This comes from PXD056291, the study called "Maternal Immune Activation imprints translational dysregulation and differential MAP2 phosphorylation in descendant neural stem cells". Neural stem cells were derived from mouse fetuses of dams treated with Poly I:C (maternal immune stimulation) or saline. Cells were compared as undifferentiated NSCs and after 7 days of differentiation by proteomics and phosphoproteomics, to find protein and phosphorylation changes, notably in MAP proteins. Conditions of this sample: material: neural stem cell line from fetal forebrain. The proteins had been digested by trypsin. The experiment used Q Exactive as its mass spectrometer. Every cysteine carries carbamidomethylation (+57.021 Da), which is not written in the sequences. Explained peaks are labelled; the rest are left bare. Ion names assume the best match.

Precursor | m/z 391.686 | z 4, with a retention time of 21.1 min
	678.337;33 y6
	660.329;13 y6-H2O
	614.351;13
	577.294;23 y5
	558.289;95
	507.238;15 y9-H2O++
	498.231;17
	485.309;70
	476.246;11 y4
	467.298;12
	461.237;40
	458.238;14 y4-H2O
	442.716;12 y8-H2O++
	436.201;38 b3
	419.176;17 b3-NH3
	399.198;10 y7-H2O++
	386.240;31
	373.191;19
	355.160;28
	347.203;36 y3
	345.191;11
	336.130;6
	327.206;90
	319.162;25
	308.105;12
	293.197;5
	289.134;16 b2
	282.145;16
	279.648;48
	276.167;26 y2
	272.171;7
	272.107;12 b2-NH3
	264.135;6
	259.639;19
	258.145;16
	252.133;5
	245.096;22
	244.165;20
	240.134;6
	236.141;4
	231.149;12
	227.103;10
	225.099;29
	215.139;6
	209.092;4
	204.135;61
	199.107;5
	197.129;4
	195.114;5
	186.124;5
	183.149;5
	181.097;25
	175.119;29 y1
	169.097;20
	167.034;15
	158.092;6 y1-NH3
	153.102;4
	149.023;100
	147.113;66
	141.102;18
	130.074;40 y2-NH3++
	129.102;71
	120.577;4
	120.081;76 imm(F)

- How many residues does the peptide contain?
  It contains 13 residues.

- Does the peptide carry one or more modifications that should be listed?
  No modification to report.

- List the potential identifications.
  KCFPESHTTEATR [0.99]

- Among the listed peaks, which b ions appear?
  b2 and b3.

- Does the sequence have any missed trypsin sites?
  n = 1; after K1.

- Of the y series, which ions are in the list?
  y1, y2, y3, y4, y5 and y6.

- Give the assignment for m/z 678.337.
  m/z 678.337 is due to y6, that is, the last 6 residues (TTEATR), charge 1+.